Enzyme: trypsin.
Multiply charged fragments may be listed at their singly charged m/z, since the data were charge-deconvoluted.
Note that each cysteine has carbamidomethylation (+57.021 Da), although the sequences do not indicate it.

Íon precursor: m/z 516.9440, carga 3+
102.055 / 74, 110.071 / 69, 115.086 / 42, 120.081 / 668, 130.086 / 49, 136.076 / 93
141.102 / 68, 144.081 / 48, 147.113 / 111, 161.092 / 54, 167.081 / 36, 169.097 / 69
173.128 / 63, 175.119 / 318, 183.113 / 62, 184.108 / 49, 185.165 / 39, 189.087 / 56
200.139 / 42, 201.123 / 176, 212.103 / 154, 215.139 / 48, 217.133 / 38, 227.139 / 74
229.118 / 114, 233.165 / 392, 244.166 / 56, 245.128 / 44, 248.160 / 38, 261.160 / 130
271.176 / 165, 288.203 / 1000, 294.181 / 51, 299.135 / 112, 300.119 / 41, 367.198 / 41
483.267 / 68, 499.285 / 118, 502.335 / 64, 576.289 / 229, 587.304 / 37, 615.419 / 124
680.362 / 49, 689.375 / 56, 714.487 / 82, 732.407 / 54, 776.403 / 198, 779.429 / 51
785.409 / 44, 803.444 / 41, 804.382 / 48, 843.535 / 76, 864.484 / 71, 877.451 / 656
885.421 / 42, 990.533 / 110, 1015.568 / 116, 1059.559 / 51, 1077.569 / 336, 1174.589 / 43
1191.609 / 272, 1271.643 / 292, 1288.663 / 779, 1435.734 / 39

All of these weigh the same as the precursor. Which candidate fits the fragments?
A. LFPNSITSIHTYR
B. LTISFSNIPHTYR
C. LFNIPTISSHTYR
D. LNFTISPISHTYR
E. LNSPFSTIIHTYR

Candidate A: LFPNSITSIHTYR. For the b and y ions, the match counts are 11 for A, 4 for B, 5 for C, 4 for D and 5 for E.

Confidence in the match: 0.99
Fragment annotation:
175.119 y1
576.289 y4
689.375 y5
776.403 y6
877.451 y7
990.533 y8
1077.569 y9
1191.609 y10
1288.663 y11
1435.734 y12
261.160 b2
1059.559 y9-H2O
1174.589 y10-NH3
587.304 y10-H2O++
1271.643 y11-NH3
233.165 a2
161.092 internal-TS-CO
173.128 internal-SI-CO
183.113 internal-SI-H2O
184.108 internal-PN-CO
189.087 internal-TS
201.123 internal-SI
212.103 internal-PN
215.139 internal-IT
217.133 internal-FP-CO
245.128 internal-FP
299.135 internal-PNS
110.071 H immonium
120.081 F immonium
136.076 Y immonium